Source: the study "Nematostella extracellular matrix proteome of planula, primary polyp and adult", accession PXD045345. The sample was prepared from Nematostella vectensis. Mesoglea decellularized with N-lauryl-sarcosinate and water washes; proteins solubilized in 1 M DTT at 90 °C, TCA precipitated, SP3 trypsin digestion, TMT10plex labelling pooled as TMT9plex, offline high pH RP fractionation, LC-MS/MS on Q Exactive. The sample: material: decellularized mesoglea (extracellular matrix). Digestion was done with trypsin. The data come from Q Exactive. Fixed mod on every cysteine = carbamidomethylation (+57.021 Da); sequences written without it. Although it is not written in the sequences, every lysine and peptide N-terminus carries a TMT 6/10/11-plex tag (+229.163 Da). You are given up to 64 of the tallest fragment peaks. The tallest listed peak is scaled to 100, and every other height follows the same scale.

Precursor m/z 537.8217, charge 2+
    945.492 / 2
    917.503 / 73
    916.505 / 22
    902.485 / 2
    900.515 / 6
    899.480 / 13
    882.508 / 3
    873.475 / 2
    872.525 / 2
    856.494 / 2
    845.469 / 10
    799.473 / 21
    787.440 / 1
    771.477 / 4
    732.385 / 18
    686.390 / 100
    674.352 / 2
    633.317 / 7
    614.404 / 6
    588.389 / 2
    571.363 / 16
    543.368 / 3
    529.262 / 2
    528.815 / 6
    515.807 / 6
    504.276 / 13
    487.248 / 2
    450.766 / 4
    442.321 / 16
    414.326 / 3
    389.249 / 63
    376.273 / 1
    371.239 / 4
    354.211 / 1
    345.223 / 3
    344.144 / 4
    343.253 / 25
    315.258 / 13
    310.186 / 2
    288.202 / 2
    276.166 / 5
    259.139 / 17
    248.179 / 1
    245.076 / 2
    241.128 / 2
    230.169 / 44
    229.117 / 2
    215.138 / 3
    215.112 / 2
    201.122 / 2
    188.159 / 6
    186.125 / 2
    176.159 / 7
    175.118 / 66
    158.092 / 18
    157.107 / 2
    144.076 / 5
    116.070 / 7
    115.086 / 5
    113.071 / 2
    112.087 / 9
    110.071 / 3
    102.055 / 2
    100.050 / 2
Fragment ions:
- 102.055: imm E
- 112.087: imm R-NH3
- 157.107: y1-H2O
- 158.092: y1-NH3
- 175.118: y1
- 201.122: VE-CO internal
- 215.138: LT internal
- 229.117: VE internal
- 230.169: intact tag
- 245.076: ED internal
- 259.139: y2-NH3
- 276.166: y2
- 315.258: a1
- 343.253: b1
- 344.144: VED internal
- 371.239: y3-H2O
- 389.249: y3
- 414.326: a2
- 442.321: b2
- 487.248: y4-NH3
- 504.276: y4
- 528.815: p-H2O^2+
- 543.368: a3
- 571.363: b3
- 633.317: y5
- 686.390: b4
- 732.385: y6
- 771.477: a5
- 799.473: b5
- 872.525: a6
- 882.508: b6-H2O
- 900.515: b6
Match: LVEDLTR, 99%
PTMs: only the fixed ones; Molecular formula: C44[13C]4H84N11[15N]O15; Theoretical neutral mass: 1073.6284 Da; Mass error: +0.4 ppm; Explained intensity: 71%; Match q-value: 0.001; Protein: protein-tyrosine-phosphatase (NEMVEDRAFT_v1g182236, A7RUW8); Residues whose order the peaks leave open: none